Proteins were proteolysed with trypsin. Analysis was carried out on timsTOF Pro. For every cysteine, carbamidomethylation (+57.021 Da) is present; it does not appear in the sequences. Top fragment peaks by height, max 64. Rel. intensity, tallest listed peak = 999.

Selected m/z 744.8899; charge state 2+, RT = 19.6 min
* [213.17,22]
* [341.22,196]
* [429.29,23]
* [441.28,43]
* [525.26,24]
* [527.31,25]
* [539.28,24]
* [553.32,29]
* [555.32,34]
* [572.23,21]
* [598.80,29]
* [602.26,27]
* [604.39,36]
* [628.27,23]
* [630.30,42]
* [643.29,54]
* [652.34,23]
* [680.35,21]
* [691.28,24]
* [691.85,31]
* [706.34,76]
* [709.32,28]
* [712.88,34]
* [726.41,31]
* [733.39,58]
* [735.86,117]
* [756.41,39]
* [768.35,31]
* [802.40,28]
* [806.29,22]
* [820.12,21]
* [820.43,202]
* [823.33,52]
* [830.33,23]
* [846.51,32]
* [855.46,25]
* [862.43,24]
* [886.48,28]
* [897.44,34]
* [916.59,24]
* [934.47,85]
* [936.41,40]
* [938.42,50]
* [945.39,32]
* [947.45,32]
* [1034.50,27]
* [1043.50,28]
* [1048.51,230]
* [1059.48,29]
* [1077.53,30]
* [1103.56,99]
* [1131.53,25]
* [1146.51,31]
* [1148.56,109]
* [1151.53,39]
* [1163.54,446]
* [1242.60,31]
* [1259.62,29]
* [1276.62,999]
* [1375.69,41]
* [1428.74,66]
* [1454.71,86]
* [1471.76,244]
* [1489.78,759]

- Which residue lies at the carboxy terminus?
  Lysine, K.

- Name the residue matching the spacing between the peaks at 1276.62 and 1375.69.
  For a gap of 99.07, the match is valine (V), with residue mass 99.07.

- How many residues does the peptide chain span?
  Peptide length = 14 residues.

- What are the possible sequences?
  LVIDNNSGTYAPPK
Estimated confidence: near certain, 99%

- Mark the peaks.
  y3 (341.22), b4 (441.28), b5 (555.32), y12-NH3++ (630.30), b6-NH3 (652.34), y7 (733.39), y8-H2O (802.40), y8 (820.43), b9-NH3 (897.44), y9 (934.47), y10 (1048.51), b10 (1077.53), b11-NH3 (1131.53), y11-NH3 (1146.51), b11 (1148.56), y11 (1163.54), y12 (1276.62), y13 (1375.69)